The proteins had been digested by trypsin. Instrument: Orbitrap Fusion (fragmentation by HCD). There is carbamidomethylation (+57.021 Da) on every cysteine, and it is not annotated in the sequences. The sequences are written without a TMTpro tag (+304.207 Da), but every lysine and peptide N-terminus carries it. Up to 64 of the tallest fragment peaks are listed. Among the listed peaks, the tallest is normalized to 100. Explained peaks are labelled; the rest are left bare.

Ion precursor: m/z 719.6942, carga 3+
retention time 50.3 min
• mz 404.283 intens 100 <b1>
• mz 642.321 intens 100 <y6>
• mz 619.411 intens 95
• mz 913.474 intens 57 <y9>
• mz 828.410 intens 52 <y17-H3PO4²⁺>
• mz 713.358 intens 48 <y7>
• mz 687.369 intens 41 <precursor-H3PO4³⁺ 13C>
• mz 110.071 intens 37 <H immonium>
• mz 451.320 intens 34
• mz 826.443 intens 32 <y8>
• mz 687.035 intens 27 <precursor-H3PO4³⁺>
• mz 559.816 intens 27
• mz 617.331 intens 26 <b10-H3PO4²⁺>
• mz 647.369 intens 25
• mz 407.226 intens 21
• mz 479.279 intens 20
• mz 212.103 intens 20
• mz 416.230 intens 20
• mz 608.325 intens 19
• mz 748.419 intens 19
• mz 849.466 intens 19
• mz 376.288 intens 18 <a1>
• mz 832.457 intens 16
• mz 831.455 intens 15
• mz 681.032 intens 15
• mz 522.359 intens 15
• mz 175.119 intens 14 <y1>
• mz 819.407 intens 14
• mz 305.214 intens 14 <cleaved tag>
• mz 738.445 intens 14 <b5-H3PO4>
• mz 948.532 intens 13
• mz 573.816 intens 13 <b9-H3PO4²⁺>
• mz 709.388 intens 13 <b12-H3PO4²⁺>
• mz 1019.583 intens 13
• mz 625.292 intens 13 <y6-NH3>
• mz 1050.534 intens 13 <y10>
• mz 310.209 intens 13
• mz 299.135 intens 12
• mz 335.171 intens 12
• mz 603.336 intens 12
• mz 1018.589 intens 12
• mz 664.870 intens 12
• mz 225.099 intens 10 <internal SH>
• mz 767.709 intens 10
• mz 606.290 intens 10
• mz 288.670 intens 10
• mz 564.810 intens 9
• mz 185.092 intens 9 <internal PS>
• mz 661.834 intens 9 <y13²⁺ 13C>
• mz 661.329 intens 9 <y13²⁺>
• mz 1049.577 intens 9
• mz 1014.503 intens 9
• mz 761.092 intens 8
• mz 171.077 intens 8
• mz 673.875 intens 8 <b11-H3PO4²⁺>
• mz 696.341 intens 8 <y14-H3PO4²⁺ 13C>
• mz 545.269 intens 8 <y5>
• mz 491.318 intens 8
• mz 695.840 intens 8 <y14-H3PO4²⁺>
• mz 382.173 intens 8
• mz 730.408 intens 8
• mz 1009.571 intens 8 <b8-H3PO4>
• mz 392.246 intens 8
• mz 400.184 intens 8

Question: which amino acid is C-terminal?
Arginine [R].

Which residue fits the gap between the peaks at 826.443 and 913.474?
Between the peaks lies a gap of 87.031, matching serine (S), for which the residue mass is 87.032.

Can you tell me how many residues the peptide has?
Length: 18 residues.

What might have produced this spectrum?
VPPAS(+79.97)PSSHSLAPPSGER - 98%

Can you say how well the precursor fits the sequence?
Error +0.9 ppm vs. calculated m/z 719.6935.